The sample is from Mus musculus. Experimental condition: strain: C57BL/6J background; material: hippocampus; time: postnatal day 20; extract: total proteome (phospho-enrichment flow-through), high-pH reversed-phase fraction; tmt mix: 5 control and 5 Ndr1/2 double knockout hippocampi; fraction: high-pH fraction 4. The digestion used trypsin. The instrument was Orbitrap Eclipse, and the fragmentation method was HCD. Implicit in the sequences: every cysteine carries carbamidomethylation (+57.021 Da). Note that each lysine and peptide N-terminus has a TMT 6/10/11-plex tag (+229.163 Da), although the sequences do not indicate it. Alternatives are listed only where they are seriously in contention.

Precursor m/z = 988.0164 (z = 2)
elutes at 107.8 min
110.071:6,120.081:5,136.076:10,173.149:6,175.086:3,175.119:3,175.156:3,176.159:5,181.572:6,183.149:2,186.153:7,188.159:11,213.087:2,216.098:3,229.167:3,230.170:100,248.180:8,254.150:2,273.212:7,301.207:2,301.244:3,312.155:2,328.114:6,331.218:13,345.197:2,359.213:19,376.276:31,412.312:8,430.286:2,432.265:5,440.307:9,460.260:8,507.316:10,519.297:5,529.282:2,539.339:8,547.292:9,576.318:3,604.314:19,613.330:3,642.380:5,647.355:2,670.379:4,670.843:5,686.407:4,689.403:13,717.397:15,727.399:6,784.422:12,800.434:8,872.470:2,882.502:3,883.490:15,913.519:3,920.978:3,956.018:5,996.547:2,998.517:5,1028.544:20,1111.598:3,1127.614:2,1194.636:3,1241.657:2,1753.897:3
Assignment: ETSGLM[Oxidation]LDVGGYMK
Confidence: 99%
Modified residues: oxidation on M6
Error: -1.3 ppm
Share of listed intensity explained: 69%
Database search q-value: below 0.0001
Protein: Phospholysine phosphohistidine inorganic pyrophosphate phosphatase (Lhpp, Q9D7I5)
Location: 161-174
Species: Mus musculus
Stretches of unproven order: none
Peak annotations: [(136.076, "Y immonium"), (230.170, "intact tag"), (331.218, "a1"), (359.213, "b1"), (376.276, "y1"), (432.265, "a2"), (460.260, "b2"), (507.316, "y2"), (519.297, "a3"), (529.282, "b3-18"), (547.292, "b3"), (576.318, "a4"), (604.314, "b4"), (670.379, "y3"), (689.403, "a5"), (717.397, "b5"), (727.399, "y4"), (784.422, "y5"), (800.434, "b6-64"), (883.490, "y6"), (913.519, "b7-64"), (956.018, "p-64(2+)"), (998.517, "y7"), (1028.544, "b8-64"), (1111.598, "y8"), (1127.614, "b9-64"), (1194.636, "y9-64"), (1241.657, "b11-64")]